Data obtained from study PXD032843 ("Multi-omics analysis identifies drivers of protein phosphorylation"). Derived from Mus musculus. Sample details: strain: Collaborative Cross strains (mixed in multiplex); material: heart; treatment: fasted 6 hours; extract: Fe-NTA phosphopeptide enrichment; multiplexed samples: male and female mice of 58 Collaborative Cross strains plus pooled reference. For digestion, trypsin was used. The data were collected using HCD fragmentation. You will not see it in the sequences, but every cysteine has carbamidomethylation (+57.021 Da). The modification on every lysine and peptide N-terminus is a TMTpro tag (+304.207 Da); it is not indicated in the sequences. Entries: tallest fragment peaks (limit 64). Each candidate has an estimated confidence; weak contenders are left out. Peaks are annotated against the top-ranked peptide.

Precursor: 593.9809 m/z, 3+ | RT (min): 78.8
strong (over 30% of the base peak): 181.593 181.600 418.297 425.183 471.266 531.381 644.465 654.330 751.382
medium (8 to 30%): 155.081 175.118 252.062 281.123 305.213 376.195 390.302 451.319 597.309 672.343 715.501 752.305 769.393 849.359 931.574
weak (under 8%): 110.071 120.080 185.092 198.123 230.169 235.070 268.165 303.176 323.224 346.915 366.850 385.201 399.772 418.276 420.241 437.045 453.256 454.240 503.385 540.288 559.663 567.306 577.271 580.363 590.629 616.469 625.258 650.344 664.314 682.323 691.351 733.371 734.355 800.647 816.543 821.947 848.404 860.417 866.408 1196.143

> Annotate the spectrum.
175.118: y1, 303.176: y2, 471.266: y4, 752.305: y7, 849.359: y8, 425.183: y8++, 418.297: b1, 531.381: b2, 644.465: b3, 715.501: b4, 816.543: b5, 931.574: b6, 453.256: y4-H2O, 454.240: y4-NH3, 540.288: y5-H3PO4, 597.309: y6-H3PO4, 654.330: y7-H3PO4, 751.382: y8-H3PO4, 376.195: y8-H3PO4++, 866.408: y9-H3PO4, 390.302: a1, 503.385: a2, 616.469: a3, 155.081: internal PG, 305.213: cleaved tag

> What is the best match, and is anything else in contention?
LLLATDPGGS(+79.97)PAQR (confidence 0.99)

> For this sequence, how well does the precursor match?
The calculated value is m/z 593.9824, and the resulting error is -2.5 ppm.

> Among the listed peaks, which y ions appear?
y1, y2, y4, y7 and y8.